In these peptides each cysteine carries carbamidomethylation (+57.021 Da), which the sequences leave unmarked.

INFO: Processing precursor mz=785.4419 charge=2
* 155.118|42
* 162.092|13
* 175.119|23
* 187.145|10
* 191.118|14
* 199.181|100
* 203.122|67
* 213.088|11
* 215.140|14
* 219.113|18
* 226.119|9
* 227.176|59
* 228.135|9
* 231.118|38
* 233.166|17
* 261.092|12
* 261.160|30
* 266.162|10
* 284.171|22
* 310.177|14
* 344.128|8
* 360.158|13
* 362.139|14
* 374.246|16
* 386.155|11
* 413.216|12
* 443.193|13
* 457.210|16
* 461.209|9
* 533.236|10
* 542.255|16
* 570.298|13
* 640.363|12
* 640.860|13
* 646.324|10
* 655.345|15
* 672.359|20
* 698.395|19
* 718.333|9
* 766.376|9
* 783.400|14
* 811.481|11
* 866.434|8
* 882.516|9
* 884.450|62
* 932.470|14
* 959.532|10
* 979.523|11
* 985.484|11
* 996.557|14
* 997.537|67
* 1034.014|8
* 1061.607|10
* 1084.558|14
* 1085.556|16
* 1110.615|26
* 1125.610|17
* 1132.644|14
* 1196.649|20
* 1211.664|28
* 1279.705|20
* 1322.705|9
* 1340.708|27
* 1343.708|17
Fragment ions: a2 = 199.181, b2 = 227.176, y11-CH4SO = 1279.705, y11²⁺ = 672.359, y10 = 1196.649, y5 = 698.395, y11 = 1343.708, y9 = 1125.610, y3 = 457.210, b3 = 374.246, y10-CH4SO = 1132.644, y2 = 310.177, y8 = 996.557, y4 = 570.298, y11-CH4SO²⁺ isotope = 640.860, y11-CH4SO²⁺ = 640.363, y6 = 811.481, y8-NH3 = 979.523, y9-CH4SO = 1061.607, y7 = 882.516
Likeliest peptide: LIFAENAIKLM[+15.9949]YK (0.99)
Chemical formula: C74H120N16O19S | Precursor mass error: +3.6 ppm | Share of listed intensity explained: 34% | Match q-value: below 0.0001 | Precursor neutral mass: 1568.869 Da
Probably co-isolated: VMETLLTQIEEHK (2+, m/z 785.91): b2 = 231.118, y2 = 284.171, b3 = 360.158, y3 = 413.216, b4 = 461.209, y4 = 542.255, y5 = 655.345, y6 = 783.400, y7 = 884.450, y8 = 997.537, y9 = 1110.615, y10 = 1211.664, y11 = 1340.708

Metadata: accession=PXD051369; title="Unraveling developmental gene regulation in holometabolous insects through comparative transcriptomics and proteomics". Taxon: Bombyx mori. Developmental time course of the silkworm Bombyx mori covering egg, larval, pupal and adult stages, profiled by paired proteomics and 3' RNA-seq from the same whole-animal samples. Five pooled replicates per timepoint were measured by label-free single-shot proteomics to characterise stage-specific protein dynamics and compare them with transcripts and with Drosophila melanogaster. Cleaved with trypsin. MS/MS on Orbitrap Exploris 480, fragmentation by HCD.